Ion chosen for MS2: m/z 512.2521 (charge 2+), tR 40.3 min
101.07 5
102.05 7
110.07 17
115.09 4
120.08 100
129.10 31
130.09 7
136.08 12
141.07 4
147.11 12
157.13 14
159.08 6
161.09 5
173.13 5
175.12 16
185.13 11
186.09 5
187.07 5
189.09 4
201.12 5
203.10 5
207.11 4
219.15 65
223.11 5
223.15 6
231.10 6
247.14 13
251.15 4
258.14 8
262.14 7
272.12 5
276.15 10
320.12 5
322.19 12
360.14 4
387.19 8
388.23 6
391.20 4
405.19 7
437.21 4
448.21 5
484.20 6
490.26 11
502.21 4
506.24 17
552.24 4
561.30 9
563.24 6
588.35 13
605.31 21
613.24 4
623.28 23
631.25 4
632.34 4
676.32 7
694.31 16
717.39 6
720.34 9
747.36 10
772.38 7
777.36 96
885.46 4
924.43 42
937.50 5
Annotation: 147.11 y1 +K, 276.15 y2 +E, 405.19 y3 +E, 506.24 y4 +T, 605.31 y5 +V, 720.34 y6 +D, 777.36 y7 +G, 924.43 y8 +F, 247.14 b2 +VF, 129.10 y1-H2O, 130.09 y1-NH3, 258.14 y2-H2O, 387.19 y3-H2O, 219.15 a2, 173.13 int VT-CO, 201.12 int VT, 203.10 int TE-CO, 231.10 int TE, 272.12 int GDV, 320.12 int FGD, 360.14 int TEE, 102.05 Imm-E, 120.08 Imm-F
Ranked matches: {"VFGDVTEEK": "very strong, 99%"}
Mods: none
Molecular formula: C45H70N10O17
Share of listed intensity explained: 62%
Bond coverage: 8 of 8
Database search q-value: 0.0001
Observed mass: 1022.490 Da
Stretches of unproven order: none

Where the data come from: Sample: Vibrio cholerae O1 biovar El Tor str. N16961. Recorded for this sample: material: cell lysate immunoprecipitate; genotype: wild type with SPA-tagged vcdP over-expression plasmid; treatment: anti-FLAG pull-down; medium: LB; time: mid-log phase. Protease for the digest: trypsin. Instrument: Q Exactive Plus, HCD.